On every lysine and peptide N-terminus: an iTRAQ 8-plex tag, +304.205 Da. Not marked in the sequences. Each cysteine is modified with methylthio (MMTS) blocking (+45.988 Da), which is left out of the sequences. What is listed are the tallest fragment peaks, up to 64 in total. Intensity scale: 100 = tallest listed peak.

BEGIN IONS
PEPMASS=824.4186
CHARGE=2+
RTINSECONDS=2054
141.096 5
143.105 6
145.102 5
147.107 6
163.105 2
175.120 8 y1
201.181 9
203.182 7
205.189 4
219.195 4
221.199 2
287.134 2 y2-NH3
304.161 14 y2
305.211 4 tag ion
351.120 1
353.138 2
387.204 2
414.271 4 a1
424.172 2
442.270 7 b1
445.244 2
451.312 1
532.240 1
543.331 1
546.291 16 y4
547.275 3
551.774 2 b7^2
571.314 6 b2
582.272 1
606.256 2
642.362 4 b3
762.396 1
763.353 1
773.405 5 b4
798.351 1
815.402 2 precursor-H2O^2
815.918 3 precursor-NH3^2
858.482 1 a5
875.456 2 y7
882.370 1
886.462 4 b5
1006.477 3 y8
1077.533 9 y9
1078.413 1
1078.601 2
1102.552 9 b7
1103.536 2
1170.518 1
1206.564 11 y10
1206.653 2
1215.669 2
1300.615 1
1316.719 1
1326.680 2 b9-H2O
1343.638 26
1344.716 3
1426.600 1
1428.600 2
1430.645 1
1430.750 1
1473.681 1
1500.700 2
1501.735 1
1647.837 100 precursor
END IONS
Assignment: HEAMITDLEER, probability 0.99
Modified residues: only the fixed ones
Precursor mass error: -0.9 ppm
Explained intensity: 63%
Backbone bonds with an ion: 8 of 10
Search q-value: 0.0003
Protein match: Myosin-9 (MYH9, P35579)
Location: 1025-1035
Species: Homo sapiens
Neutral mass: 1646.823 Da

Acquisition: The biological source of the sample is Homo sapiens. Digestion of the proteins employed trypsin. The mass spectrometer was TripleTOF 5600.